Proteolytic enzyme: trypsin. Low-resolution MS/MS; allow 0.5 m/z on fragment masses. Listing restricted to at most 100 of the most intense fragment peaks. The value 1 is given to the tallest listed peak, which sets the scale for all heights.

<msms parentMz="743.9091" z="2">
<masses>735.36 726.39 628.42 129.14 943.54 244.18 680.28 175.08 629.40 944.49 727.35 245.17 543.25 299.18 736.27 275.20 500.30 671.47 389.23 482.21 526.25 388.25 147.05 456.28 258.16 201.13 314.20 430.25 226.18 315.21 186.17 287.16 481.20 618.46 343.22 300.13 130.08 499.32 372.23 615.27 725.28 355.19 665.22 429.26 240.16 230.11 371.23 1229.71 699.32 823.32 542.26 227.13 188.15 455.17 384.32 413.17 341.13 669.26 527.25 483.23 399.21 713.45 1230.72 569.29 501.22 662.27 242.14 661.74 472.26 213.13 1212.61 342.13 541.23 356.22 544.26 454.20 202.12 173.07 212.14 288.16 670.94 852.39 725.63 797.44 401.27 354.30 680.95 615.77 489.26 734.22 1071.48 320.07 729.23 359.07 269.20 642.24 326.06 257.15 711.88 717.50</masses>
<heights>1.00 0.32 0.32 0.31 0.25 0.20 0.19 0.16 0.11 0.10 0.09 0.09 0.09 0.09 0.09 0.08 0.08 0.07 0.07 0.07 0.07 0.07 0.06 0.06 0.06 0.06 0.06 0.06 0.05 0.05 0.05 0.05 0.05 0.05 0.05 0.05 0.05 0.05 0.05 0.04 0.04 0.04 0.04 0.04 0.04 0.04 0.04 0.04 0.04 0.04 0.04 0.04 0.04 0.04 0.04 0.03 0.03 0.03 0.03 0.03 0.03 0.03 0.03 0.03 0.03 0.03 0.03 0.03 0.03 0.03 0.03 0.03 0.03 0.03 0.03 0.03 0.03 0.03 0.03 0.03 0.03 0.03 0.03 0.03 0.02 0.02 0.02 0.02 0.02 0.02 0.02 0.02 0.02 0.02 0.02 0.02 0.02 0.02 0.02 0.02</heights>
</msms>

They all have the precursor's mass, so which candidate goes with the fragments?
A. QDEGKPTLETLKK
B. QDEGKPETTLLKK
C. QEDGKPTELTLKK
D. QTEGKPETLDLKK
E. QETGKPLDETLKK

Selected: E, QETGKPLDETLKK. Matched fragment ions of the b and y series: 11 for A, 9 for B, 12 for C, 14 for D and 17 for E.

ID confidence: 99%
Fragment annotation: 129.14 y1-H2O | 147.05 y1 | 230.11 a2 | 240.16 b2-H2O | 257.15 y2-H2O | 275.20 y2 | 341.13 b3-H2O | 359.07 b3 | 371.23 y3-NH3 | 399.21 b4-NH3 | 489.26 y4 | 526.25 b5-H2O | 618.46 y5 | 680.28 y12++ | 726.39 a7 | 735.36 prec-H2O++ | 852.39 b8-NH3 | 943.54 y8 | 944.49 y8 isotope | 1212.61 b11 | 1229.71 y11 | 1230.72 y11 isotope